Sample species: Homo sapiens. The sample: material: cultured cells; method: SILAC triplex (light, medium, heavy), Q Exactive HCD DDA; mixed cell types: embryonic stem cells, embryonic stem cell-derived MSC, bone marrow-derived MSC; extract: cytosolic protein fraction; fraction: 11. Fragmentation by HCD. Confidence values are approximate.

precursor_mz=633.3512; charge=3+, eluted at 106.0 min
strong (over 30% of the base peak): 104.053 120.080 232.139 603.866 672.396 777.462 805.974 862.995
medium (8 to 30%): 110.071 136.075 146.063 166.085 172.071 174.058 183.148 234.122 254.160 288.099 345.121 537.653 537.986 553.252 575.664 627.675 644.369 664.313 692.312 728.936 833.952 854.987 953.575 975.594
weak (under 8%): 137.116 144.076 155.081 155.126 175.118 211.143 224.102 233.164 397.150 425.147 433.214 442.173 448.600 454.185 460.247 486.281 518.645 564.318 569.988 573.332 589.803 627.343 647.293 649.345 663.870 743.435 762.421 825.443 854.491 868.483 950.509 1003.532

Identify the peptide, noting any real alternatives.
(+42.01)-MNGPLHPRPLVALLDGR
Chance of being right: 99%
Alternatives: none found

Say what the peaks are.
603.87 y11(2+); 232.14 y2; 863.00 y16(2+); 805.97 y15(2+); 777.46 y14(2+); 672.40 y12(2+); 104.05 imm. M; 146.06 a1; 110.07 imm. H; 345.12 b3; 953.58 y9; 174.06 b1; 627.68 precursor-17(3+); 288.10 b2; 537.99 y15(3+)+i; 575.66 y16(3+); 537.65 y15(3+); 172.07 internal NG; 644.37 y6; 728.94 y13(2+); 692.31 b6; 254.16 internal PR; 833.95 b15(2+); 183.15 internal PL-28; 518.65 y14(3+); 573.33 y5; 442.17 b4; 460.25 y4; 743.44 y7; 211.14 internal PL; 825.44 b15-17(2+); 175.12 y1; 144.08 internal NG-28; 627.34 precursor-18(3+); 425.15 b4-17; 155.08 internal GP